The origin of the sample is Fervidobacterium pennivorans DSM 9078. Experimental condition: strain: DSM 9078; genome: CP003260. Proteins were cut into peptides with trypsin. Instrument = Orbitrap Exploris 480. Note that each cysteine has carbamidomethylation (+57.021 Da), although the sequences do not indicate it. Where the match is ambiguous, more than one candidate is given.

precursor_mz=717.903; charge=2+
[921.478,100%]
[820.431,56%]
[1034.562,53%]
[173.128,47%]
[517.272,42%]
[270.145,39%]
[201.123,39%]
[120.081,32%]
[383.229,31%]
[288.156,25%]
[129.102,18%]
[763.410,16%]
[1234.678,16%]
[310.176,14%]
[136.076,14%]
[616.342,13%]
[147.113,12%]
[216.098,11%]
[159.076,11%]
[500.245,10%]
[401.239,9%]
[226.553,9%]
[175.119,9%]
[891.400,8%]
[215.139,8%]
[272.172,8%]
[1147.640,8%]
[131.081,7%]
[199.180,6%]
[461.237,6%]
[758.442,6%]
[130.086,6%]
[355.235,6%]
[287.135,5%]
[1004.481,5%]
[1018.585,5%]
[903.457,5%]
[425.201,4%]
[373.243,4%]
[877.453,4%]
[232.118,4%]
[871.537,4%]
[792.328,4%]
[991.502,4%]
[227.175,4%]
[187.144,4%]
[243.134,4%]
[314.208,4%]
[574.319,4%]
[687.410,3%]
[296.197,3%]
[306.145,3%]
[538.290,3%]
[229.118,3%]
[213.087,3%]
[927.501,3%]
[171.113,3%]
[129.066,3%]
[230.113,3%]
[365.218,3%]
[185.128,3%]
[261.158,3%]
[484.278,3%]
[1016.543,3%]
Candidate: SISIITGFVPGTSR
Conf.: very high, 99%
Next best: none
Calculated monoisotopic mass: 1433.7878 Da
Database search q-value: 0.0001
Termini: one end was not made by the enzyme
Order not shown by the fragments: S1-I2, P10-S13
Fragment assignments:
y1 +R	175.119
y5	517.272
y6 +V	616.342
y7 +F	763.410
y8 +G	820.431
y9 +T	921.478
y10 +I	1034.562
y11 +I	1147.640
y12 +S	1234.678
b2 +SI	201.123
b3 +S	288.156
b4 +I	401.239
y5-NH3	500.245
y10-H2O	1016.543
b3-H2O	270.145
b4-H2O	383.229
a2	173.128
a4	373.243
int. TG-CO	131.081
int. TG	159.076
int. IT-CO	187.144
int. II-CO	199.180
int. IT	215.139
int. II	227.175
int. ISI-H2O	296.197
int. TGF	306.145
int. ISI	314.208
Imm-F	120.081